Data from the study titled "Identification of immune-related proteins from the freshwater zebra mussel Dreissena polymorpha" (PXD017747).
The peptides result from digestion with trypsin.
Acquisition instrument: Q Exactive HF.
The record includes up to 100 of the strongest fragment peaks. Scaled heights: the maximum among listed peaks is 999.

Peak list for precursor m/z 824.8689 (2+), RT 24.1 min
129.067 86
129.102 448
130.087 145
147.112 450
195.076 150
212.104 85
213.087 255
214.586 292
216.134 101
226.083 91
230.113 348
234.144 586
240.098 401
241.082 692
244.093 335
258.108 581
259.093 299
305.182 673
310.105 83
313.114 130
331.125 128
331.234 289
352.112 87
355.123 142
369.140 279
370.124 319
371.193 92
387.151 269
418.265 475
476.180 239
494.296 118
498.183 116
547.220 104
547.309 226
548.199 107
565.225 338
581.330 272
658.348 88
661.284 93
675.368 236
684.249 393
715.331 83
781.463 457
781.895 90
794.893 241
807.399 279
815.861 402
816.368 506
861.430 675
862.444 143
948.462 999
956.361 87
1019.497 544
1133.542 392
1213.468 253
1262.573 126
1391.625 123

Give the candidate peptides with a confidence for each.
QEEENASGEQELASK, probability 99%

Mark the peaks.
129.102,y1-H2O
130.087,y1-NH3
147.112,y1
216.134,y2-H2O
226.083,internal EN-H2O
230.113,a2
234.144,y2
240.098,b2-H2O
241.082,b2-NH3
244.093,internal EN
258.108,b2
259.093,internal EE
305.182,y3
369.140,b3-H2O
370.124,b3-NH3
371.193,internal QEL
387.151,b3
418.265,y4
498.183,b4-H2O
547.309,y5
675.368,y6
684.249,b6-NH3
815.861,precursor-H2O^2+
816.368,precursor-H2O^2+ iso1
861.430,y8
948.462,y9
956.361,b9-H2O
1019.497,y10
1133.542,y11
1213.468,b11-H2O
1262.573,y12
1391.625,y13

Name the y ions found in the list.
y1, y2, y3, y4, y5, y6, y8, y9, y10, y11, y12 and y13.

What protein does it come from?
Pur-alpha (DPMN_006504, A0A9D4MUA2), residues 22 to 36.

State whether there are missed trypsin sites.
It has none.

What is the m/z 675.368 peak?
Assignment for m/z 675.368: y6, i.e. the last 6 residues (QELASK), charge 1+.